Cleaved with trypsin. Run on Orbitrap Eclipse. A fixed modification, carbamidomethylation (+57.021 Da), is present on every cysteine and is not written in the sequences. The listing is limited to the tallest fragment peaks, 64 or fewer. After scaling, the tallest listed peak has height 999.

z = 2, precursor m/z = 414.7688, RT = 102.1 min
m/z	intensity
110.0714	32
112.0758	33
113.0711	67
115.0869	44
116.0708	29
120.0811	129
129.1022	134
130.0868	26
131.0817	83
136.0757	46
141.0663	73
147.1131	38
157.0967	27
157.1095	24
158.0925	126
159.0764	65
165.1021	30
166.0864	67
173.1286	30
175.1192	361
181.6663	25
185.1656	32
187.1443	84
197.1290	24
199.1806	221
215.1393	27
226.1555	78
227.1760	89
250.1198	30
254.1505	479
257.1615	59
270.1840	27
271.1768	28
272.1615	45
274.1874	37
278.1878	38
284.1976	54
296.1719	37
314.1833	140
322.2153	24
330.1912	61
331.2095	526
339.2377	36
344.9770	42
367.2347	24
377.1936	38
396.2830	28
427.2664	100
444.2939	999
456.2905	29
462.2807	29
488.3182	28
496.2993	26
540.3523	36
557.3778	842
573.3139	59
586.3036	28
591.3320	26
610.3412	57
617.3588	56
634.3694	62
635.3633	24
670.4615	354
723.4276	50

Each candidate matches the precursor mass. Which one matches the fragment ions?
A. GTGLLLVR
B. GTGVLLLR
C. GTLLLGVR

The peptide is GTLLLGVR (C). Ion matches (b and y): 4 for A, 3 for B and 8 for C.

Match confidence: very high, 99%
Interpreted peaks:
444.2939 y4
557.3778 y5
331.2095 y3
254.1505 b3-18
175.1192 y1
670.4615 y6
199.1806 int(LL-28)
314.1833 y3-17
129.1022 int(GV-28)
158.0925 y1-17
427.2664 y4-17
227.1760 int(LL)
187.1443 int(TL-28)
131.0817 a2
141.0663 b2-18
159.0764 b2
257.1615 y2-17
284.1976 int(LLG)
272.1615 b3
274.1874 y2
540.3523 y5-17
157.0967 int(GV)
215.1393 int(TL)
270.1840 int(LGV)
157.1095 y1-18
367.2347 b4-18
197.1290 int(TL-18)